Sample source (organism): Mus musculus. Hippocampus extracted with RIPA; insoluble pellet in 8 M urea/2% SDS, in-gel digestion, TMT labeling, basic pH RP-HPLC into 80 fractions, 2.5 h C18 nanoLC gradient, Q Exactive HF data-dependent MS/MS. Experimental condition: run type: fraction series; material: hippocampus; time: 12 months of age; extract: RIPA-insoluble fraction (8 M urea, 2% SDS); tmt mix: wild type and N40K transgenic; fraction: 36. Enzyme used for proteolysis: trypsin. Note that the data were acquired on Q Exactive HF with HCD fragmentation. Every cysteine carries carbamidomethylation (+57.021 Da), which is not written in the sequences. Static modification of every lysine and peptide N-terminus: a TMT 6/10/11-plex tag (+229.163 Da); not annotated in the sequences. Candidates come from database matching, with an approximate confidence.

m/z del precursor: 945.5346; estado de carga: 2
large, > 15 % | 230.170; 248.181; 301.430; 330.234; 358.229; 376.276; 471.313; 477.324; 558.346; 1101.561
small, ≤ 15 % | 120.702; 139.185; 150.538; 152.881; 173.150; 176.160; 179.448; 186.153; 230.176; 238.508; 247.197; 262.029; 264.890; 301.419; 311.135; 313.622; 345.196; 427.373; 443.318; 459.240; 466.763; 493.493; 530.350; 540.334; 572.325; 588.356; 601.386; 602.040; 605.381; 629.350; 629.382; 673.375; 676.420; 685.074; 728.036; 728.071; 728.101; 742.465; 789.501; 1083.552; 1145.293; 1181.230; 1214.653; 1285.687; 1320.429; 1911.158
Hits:
#1 QISALEDDLAQTK | 0.99
Molecular formula: C76[13C]8H142N18[15N]2O28; Theoretical neutral mass: 1889.0512 Da; Mass error: +1.8 ppm; Explained intensity: 65%; Bonds covered: 10 of 12; Protein match: Nuclear distribution protein nudE homolog 1 (Nde1, Q9CZA6); Position in protein: 92-104; Neutral mass: 1889.055 Da; Residues whose order the peaks leave open: E6-D8
Annotated peaks: 230.170 whole tag; 330.234 a1+; 358.229 b1+; 376.276 y1+; 443.318 a2+; 471.313 b2+; 477.324 y2+; 530.350 a3+; 540.334 b3-H2O+; 558.346 b3+; 588.356 y3-NH3+; 601.386 a4+; 605.381 y3+; 629.382 b4+; 676.420 y4+; 742.465 b5+; 789.501 y5+; 1083.552 b8-H2O+; 1101.561 b8+; 1214.653 b9+; 1285.687 b10+